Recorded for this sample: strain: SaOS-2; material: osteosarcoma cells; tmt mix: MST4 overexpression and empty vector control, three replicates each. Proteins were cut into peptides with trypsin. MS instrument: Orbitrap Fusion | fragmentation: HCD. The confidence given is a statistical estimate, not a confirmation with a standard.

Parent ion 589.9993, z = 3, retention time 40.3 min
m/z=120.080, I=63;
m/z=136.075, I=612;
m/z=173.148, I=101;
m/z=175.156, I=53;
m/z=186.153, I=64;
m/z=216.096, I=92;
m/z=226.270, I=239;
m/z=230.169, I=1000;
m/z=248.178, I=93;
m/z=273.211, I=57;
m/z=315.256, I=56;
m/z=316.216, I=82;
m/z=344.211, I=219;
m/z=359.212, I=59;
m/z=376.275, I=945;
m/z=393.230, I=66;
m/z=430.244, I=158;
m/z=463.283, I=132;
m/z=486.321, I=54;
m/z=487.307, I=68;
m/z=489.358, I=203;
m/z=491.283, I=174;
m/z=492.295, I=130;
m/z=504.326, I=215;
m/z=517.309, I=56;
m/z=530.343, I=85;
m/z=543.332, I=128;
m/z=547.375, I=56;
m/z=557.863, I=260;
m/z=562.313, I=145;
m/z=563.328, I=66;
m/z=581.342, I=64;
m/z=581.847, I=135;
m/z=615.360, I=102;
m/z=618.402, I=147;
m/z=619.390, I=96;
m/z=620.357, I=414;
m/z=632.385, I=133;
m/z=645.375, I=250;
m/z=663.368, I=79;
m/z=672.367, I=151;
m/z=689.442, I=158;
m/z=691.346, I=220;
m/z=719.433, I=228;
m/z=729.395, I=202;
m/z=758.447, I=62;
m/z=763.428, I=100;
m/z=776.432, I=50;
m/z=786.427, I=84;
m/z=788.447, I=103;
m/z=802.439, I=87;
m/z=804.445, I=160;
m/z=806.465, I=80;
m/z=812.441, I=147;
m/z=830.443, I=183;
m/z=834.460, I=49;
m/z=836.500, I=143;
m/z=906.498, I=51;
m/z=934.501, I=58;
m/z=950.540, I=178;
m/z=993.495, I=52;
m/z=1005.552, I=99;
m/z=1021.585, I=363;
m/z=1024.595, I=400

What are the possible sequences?
[TMT6plex]-YVAGVSQAMQQK[TMT6plex] (high, 99%)

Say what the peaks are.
[(136.075, "imm Y"), (230.169, "whole tag"), (376.275, "y1"), (393.230, "b1"), (486.321, "y2-H2O"), (487.307, "y2-NH3"), (492.295, "b2"), (504.326, "y2"), (563.328, "b3"), (615.360, "y3-NH3"), (620.357, "b4"), (632.385, "y3"), (719.433, "b5"), (763.428, "y4"), (788.447, "b6-H2O"), (806.465, "b6"), (834.460, "y5"), (934.501, "b7"), (1005.552, "b8")]

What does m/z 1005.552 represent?
m/z 1005.552 is due to b8, that is, the first 8 residues (YVAGVSQA), charge 1+.

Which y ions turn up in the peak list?
y1, y2, y3, y4 and y5.

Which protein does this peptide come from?
Granule associated Rac and RHOG effector protein 1 (GARRE1, O15063), residues 850 to 861.